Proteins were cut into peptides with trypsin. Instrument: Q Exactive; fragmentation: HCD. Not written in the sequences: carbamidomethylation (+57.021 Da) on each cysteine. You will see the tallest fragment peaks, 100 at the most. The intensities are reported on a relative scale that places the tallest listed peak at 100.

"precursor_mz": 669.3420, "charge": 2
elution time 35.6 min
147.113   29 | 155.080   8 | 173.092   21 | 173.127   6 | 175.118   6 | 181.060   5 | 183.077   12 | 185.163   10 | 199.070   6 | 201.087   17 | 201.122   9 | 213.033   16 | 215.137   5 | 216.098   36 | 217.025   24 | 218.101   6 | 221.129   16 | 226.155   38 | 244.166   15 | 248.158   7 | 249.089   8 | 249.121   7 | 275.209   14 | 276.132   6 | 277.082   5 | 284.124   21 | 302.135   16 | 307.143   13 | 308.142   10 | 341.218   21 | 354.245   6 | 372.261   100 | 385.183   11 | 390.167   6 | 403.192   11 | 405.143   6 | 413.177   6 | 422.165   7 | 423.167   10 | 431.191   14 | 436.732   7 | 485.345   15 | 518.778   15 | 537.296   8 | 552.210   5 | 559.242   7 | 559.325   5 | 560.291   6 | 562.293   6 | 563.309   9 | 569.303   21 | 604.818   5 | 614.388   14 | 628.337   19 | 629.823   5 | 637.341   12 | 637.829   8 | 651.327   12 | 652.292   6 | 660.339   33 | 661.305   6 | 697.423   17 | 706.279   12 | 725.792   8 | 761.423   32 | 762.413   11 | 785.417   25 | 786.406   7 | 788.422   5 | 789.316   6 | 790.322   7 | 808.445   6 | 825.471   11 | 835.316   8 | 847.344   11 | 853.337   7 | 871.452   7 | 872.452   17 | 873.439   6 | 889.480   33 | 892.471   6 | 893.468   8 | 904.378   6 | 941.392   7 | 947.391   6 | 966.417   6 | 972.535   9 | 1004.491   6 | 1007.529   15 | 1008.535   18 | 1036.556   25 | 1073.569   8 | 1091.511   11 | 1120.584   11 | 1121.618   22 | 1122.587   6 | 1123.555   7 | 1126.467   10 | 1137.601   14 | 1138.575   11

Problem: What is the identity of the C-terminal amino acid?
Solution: K, lysine.

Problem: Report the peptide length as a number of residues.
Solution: Number of residues: 11.

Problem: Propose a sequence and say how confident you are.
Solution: EATFQM(ox)ELPKK
Reliability: 99%

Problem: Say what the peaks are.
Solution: 147.11 y1 +K; 275.21 y2 +K; 372.26 y3 +P; 485.35 y4 +L; 614.39 y5 +E; 761.42 y6 +M(ox); 889.48 y7 +Q; 1036.56 y8 +F; 518.78 y8 2+; 1137.60 y9 +T; 569.30 y9 2+; 604.82 y10 2+ +A; 201.09 b2 +EA; 302.14 b3 +T; 853.34 b7; 966.42 b8 +L; 697.42 y6-CH4SO; 872.45 y7-NH3; 436.73 y7-NH3 2+; 560.29 y9-H2O 2+; 183.08 b2-H2O; 284.12 b3-H2O; 431.19 b4-H2O; 173.09 a2; 637.34 precursor-CH4SO 2+; 660.34 precursor-H2O 2+; 221.13 internal-TF-CO; 226.16 internal-PK; 249.12 internal-TF; 276.13 internal-FQ; 390.17 internal-M(ox)EL; 405.14 internal-QM(ox)E; 423.17 internal-FQM(ox); 552.21 internal-FQM(ox)E

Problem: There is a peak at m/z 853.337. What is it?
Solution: The identity of the m/z 853.337 peak is b7: the first 7 residues (EATFQME), charge 1+.